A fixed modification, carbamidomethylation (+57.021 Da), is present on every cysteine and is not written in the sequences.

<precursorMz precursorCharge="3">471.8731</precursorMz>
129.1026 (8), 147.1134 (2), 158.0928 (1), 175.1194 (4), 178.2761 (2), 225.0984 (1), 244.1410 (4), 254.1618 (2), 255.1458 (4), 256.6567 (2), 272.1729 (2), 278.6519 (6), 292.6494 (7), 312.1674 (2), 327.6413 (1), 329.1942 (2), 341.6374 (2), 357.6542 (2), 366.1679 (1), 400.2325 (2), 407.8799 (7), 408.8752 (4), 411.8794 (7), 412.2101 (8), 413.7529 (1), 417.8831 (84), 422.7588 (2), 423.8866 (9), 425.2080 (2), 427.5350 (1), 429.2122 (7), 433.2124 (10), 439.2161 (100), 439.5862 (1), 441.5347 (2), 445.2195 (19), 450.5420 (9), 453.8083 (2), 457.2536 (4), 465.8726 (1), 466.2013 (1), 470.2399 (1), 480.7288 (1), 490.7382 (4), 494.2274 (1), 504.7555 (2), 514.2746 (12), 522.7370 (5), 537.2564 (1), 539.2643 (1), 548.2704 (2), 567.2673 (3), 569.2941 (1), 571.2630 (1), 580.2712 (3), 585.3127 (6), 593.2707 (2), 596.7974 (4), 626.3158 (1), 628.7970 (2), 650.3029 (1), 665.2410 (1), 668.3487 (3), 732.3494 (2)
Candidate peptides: {"RSS[Phospho]RDM[Oxidation]AGGAGPR": "likely, 70%", "RS[Phospho]SRDM[Oxidation]AGGAGPR": "long shot, 25%"}
The doubt is over which residue is modified.
Precursor neutral mass: 1412.597 Da
Labelled peaks, taking the likeliest candidate: 175.1194: y1; 272.1729: y2; 329.1942: y3; 400.2325: y4; 457.2536: y5; 514.2746: y6; 585.3127: y7; 732.3494: y8; 244.1410: b2; 341.6374: b5 2+; 158.0928: y1-NH3; 254.1618: y2-H2O; 255.1458: y2-NH3; 312.1674: y3-NH3; 668.3487: y8-CH4SO; 580.2712: y12-H3PO4 2+; 665.2410: b5-NH3; 292.6494: b5-H3PO4 2+; 366.1679: b6-H3PO4 2+; 494.2274: b10-H3PO4 2+; 522.7370: b11-H3PO4 2+; 571.2630: b12-H3PO4 2+; 439.2161: prec-H3PO4 3+; 450.5420: prec-CH4SO 3+; 465.8726: prec-H2O 3+; 466.2013: prec-NH3 3+

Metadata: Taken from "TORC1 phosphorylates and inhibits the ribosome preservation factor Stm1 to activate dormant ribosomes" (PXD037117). Species listed for the study: Saccharomyces cerevisiae and Homo sapiens. The sample: extract: phosphopeptides (Fe(III)-IMAC enrichment). Source instrument: Orbitrap Fusion Lumos.